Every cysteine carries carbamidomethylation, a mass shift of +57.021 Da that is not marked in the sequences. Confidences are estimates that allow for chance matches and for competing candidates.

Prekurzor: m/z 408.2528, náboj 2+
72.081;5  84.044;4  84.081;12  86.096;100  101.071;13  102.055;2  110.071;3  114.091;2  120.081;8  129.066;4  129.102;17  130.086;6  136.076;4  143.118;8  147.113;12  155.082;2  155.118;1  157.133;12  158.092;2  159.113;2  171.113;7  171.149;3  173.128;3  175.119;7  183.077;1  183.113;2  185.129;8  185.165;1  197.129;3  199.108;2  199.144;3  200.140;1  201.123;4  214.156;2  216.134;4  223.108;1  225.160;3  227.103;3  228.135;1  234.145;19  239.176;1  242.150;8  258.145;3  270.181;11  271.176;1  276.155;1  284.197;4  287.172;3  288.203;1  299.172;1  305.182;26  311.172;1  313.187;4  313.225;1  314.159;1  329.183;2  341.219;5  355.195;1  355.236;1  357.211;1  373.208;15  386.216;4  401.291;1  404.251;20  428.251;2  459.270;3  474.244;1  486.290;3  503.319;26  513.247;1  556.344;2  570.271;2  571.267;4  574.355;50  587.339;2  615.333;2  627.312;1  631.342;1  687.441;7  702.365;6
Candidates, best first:
  GAIAVVASK (very strong, 99%)
Formula: C36H66N10O11; Precursor mass error: -0.3 ppm; Cleavages seen: 7 of 8; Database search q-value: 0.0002; Neutral mass: 814.491 Da
Peak identities: {"immonium V": 72.081, "immonium K-17": 84.081, "immonium L/I": 86.096, "a(2)": 101.071, "b(2)": 129.066, "y(1)-18": 129.102, "y(1)-17": 130.086, "int AV-28": 143.118, "y(1)": 147.113, "int AI-28": 157.133, "int AV": 171.113, "int VV-28": 171.149, "int AI": 185.129, "int VV": 199.144, "a(3)": 214.156, "y(2)-18": 216.134, "y(2)": 234.145, "b(3)": 242.150, "int VAS": 258.145, "int AVV": 270.181, "int IAV": 284.197, "y(3)-18": 287.172, "y(3)": 305.182, "b(4)": 313.187, "int AVVA": 341.219, "int AIAV": 355.236, "int VVAS": 357.211, "y(4)": 404.251, "y(5)-17": 486.290, "y(5)": 503.319, "y(6)-18": 556.344, "y(6)": 574.355, "y(7)": 687.441}

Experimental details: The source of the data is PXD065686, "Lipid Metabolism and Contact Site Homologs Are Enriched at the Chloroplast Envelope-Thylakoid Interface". The material is from Lathyrus oleraceus. Sample conditions: material: chloroplast membrane fraction; extract: sucrose gradient membrane fraction, in-gel tryptic digest. Digestion protease: trypsin. Instrument: Orbitrap Eclipse.